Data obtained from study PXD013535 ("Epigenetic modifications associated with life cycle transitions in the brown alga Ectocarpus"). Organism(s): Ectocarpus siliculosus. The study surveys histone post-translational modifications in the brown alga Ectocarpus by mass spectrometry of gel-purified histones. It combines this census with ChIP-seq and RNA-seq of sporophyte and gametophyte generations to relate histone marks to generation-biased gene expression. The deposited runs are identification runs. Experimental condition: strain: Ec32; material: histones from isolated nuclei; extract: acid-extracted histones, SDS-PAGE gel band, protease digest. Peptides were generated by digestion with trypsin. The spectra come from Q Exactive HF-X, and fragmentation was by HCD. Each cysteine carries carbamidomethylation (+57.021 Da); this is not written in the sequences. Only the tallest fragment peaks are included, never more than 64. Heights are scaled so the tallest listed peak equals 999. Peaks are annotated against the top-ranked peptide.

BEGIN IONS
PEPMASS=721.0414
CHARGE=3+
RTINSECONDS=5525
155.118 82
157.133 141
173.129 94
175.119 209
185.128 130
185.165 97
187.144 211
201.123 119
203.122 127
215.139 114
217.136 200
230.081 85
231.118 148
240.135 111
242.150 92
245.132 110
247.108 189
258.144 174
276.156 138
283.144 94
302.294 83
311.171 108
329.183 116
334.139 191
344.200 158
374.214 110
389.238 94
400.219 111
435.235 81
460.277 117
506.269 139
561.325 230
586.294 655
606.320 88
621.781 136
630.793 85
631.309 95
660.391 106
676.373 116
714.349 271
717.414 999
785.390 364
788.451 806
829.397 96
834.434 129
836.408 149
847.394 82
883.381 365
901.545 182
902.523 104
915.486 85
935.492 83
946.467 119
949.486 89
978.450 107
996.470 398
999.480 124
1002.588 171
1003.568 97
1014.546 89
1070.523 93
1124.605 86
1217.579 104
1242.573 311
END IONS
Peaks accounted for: 276.156 = y_2 | 389.238 = y_3 | 460.277 = y_4 | 561.325 = y_5 | 660.391 = y_6 | 717.414 = y_7 | 788.451 = y_8 | 901.545 = y_9 | 1002.588 = y_10 | 883.381 = b_8 | 996.470 = b_9 | 258.144 = y_2-H2O | 978.450 = b_9-H2O | 1242.573 = b_11-H2O | 242.150 = int. LAG | 329.183 = int. AGVT
Best match: YPSISYGDLYTLAGVTAIEK - confident
Modified residues: none | Molecular formula: C100H153N21O32 | Calculated monoisotopic mass: 2160.0991 Da | Intensity explained: 40% | From protein: Cytochrome c peroxidase, mitochondrial (Esi_0009_0009, D8LTK5) | Position in protein: 168-187 | Measured neutral mass: 2160.102 Da | Residues the ladder does not order: Y1-D8, E19-K20
Apparently also in the isolation window: MLVGMVDTVFADVAQPDQAR, 3+, precursor 721.69. Ions: 175.119 = y_1 | 245.132 = b_2 | 344.200 = b_3 | 374.214 = y_3 | 586.294 = y_5 | 714.349 = y_6 | 785.390 = y_7 | 999.480 = y_9 | 1070.523 = y_10